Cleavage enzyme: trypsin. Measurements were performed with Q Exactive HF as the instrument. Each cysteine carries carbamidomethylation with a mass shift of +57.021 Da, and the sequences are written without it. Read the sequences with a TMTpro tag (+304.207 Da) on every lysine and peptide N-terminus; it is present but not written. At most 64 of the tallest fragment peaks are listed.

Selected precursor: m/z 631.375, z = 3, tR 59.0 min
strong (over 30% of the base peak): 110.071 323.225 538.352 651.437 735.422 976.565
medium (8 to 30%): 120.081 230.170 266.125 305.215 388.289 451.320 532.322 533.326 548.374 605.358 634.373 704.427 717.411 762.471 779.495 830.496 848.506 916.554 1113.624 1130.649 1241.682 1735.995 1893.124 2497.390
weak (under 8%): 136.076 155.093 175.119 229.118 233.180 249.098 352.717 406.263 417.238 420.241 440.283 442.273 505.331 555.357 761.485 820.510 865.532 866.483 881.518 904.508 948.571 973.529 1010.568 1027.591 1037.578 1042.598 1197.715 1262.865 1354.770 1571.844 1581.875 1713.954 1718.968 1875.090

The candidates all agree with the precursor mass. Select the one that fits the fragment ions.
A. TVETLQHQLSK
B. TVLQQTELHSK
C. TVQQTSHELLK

A = TVETLQHQLSK. Matched b and y ions: 14 for A, 5 for B and 3 for C.

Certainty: 0.99
Ion assignments: {"110.071": "imm. H", "229.118": "VE internal", "266.125": "QH internal", "305.215": "whole tag", "406.263": "b1", "451.320": "y1", "505.331": "b2", "538.352": "y2", "634.373": "b3", "651.437": "y3", "717.411": "b4-H2O", "735.422": "b4", "761.485": "y4-H2O", "762.471": "y4-NH3", "779.495": "y4", "820.510": "a5", "830.496": "b5-H2O", "848.506": "b5", "916.554": "y5", "948.571": "a6", "976.565": "b6", "1027.591": "y6-NH3", "1113.624": "b7", "1241.682": "b8", "1354.770": "b9"}